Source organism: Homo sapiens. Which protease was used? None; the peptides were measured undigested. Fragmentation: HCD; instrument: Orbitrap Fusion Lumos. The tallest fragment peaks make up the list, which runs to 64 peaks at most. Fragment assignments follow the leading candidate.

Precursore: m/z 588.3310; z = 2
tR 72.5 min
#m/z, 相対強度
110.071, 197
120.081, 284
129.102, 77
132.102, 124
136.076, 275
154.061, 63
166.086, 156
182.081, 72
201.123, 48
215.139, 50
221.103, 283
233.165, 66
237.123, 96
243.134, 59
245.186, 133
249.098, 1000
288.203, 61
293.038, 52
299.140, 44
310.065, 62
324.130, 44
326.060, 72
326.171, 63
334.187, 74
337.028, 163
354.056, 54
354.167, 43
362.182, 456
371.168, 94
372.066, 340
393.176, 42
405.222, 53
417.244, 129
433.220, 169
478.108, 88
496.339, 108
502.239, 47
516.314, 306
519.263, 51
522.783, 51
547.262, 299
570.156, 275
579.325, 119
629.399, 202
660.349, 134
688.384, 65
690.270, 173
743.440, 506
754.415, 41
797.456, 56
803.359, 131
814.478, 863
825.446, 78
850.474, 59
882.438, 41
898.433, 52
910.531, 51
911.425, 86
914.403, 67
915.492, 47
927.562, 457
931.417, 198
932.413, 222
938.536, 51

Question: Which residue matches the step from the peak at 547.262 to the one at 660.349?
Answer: The difference is 113.087, which corresponds to leucine or isoleucine (L/I), residue mass 113.084.

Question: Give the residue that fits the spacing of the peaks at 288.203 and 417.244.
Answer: Gap 129.041: glutamate (E), residue mass 129.043.

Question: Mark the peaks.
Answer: 132.102: y1 +L, 288.203: y2 +R, 417.244: y3 +E, 516.314: y4 +V, 629.399: y5 +I, 743.440: y6 +N, 814.478: y7 +A, 927.562: y8 +L, 249.098: b2 +[Gln->pyro-Glu]-QH, 362.182: b3 +L, 433.220: b4 +A, 547.262: b5 +N, 660.349: b6 +I, 522.783: b9^2+ +VER, 797.456: y7-NH3, 910.531: y8-NH3, 221.103: a2, 334.187: a3, 405.222: a4, 579.325: p-H2O^2+, 110.071: Imm-H

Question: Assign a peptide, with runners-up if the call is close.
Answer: [Gln->pyro-Glu]-QHLANIVERL
Assignment confidence: 0.99